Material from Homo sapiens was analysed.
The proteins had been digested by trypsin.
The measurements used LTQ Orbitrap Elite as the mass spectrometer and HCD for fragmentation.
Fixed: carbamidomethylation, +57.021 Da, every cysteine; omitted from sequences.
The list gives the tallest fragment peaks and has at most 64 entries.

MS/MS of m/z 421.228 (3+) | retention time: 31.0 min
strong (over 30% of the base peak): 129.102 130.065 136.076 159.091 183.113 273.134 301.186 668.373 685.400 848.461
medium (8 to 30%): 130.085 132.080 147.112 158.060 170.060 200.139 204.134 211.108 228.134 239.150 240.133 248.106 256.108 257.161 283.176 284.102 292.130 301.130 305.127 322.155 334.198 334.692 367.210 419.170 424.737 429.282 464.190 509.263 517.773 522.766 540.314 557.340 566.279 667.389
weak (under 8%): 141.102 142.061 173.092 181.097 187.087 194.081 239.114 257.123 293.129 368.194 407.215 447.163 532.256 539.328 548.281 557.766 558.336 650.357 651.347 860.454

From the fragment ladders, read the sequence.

From precursor m/z 421.228 and charge 3+, the neutral mass comes to 1260.662 Da.

y series from the C-terminal end, starting value H2O + H+ (19.018):
y1 147.112: +128.094 = K
y2 204.134: +57.022 = G
y3 301.186: +97.052 = P
y4 429.282: +128.096 = K
y5 557.340: +128.058 = Q
y6 685.400: +128.060 = Q
y7 848.461: +163.061 = Y
Taking the last y ion from MH+ leaves 413.21 = a gap that this step does not resolve

Sequence with mass gaps: <gap 413.21>YQQKPGK.

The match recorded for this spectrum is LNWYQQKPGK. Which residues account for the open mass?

413.21: LNW, 413.206 by calculation
Peptide mass: 1260.662 Da (calculated).

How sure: 99%
Annotated peaks:
147.112: y1
204.134: y2
301.186: y3
429.282: y4
557.340: y5
685.400: y6
848.461: y7
424.737: y7++
517.773: y8++
228.134: b2
129.102: y1-H2O
130.085: y1-NH3
283.176: y3-H2O
540.314: y5-NH3
668.373: y6-NH3
334.692: y6-NH3++
509.263: y8-NH3++
566.279: y9-NH3++
211.108: b2-NH3
200.139: a2
257.123: QQ internal
257.161: QK internal
273.134: NW-CO internal
292.130: YQ internal
301.130: NW internal
464.190: NWY internal
548.281: YQQK internal
136.076: Imm-Y
159.091: Imm-W